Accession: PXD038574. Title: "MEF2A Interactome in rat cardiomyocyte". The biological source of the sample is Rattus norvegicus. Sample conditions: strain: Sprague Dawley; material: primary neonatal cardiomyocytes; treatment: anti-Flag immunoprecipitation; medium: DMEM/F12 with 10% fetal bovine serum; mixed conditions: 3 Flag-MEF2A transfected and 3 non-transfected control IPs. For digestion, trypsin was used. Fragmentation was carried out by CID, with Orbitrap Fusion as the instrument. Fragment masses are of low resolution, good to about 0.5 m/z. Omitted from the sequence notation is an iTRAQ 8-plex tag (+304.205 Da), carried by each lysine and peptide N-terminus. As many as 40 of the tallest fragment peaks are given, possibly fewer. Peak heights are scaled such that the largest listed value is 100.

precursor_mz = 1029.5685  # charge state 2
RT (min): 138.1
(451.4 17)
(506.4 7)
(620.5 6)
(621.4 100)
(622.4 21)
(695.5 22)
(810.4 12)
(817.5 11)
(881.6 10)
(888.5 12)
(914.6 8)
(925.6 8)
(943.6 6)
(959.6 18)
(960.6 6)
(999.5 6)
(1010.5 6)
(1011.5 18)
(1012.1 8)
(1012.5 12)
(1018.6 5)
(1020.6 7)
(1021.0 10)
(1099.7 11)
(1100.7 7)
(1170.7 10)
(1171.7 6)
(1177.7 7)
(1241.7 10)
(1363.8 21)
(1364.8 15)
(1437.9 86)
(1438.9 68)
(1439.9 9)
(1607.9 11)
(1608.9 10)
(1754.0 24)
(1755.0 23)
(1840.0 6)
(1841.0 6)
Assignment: SNDPVAAAFADMLK - very high
Molecular formula: C77[13C]14H148N22[15N]2O27S | Monoisotopic mass: 2057.1077 Da | Precursor mass error: +7.2 ppm | Source protein: Tropomodulin 3 (Tmod3, F7F0R0) | Taxon: Rattus norvegicus | Observed mass: 2057.122 Da | Order not shown by the fragments: S1-N2, P4-V5, A8-F9, M12-L13
Fragment annotation:
451.4	y1
695.5	y3
810.4	y4
881.6	y5
1099.7	y7
1170.7	y8
1241.7	y9
1437.9	y11
506.4	b2
621.4	b3
817.5	b5
888.5	b6
959.6	b7
1177.7	b9
1363.8	b11
1607.9	b13
1010.5	y6-H2O
1011.5	y6-NH3
1020.6	prec-H2O^2+
622.4	b3 isotope
960.6	b7 isotope
1100.7	y7 isotope
1171.7	y8 isotope
1364.8	b11 isotope
1438.9	y11 isotope
1608.9	b13 isotope